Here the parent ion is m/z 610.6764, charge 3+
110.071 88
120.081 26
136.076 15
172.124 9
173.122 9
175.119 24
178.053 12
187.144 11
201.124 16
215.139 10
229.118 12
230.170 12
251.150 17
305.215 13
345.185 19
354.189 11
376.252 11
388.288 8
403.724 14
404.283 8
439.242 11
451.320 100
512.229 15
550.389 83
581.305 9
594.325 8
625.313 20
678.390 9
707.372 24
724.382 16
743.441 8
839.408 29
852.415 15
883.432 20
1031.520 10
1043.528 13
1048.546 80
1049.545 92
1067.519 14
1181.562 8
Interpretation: LHNM[+15.9949]IVDLDNVVK[+304.2071]
Confidence in the match: firm
PTMs: oxidation on M4 and a TMTpro tag on K13
Theoretical neutral mass: 1829.0042 Da
Precursor error: +1.8 ppm
Intensity explained: 46%
Cleavages seen: 9 of 12
Order taken from the database: L1-H2, N3-M4, L8-D9
What each peak is:
  110.071 imm(H)
  201.124 internal DL-CO
  229.118 internal DL
  251.150 b2
  305.215 whole tag
  451.320 y1
  512.229 b4
  550.389 y2
  625.313 b5
  724.382 b6
  839.408 b7
  1067.519 b9
  1181.562 b10

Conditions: The study covers Acyrthosiphon pisum and Mus musculus. The proteins were cleaved with trypsin. Ions fragmented via HCD.